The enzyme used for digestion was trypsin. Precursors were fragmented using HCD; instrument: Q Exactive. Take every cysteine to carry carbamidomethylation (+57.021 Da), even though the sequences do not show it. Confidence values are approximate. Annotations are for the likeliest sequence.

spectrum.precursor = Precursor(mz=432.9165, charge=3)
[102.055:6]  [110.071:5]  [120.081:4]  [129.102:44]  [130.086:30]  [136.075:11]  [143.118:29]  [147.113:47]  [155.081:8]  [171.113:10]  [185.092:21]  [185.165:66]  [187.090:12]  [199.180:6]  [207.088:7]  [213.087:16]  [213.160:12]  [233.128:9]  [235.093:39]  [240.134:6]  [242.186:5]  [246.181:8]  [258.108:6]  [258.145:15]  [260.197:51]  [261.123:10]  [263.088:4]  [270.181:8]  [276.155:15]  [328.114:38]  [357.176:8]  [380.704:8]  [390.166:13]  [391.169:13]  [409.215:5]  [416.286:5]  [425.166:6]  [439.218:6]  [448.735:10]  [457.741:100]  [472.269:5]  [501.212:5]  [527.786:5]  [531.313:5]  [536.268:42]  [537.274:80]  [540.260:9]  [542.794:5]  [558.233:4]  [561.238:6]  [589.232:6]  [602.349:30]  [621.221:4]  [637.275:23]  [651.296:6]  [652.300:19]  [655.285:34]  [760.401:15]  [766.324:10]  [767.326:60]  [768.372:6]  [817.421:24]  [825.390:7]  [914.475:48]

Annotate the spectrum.
147.113 y1 +K; 260.197 y2 +I; 760.401 y6; 380.704 y6²⁺; 817.421 y7 +G; 409.215 y7²⁺; 914.475 y8 +P; 457.741 y8²⁺; 542.794 y10²⁺ +GL; 213.160 b2 +VI; 270.181 b3 +G; 129.102 y1-H2O; 130.086 y1-NH3; 448.735 y8-H2O²⁺; 185.165 a2; 242.186 a3; 501.212 PCKD internal; 540.260 PGPCK internal; 655.285 PGPCKD internal

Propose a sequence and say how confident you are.
VIGLPGPCKDIK (very strong, 99%)

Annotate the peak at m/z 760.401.
The signal at m/z 760.401 corresponds to y6, namely the last 6 residues (PCKDIK), charge 1+.

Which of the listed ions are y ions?
y1, y2, y6, y7, y8 and y10.

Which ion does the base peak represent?
It is y8²⁺ at m/z 457.741: the last 8 residues (PGPCKDIK), charge 2+.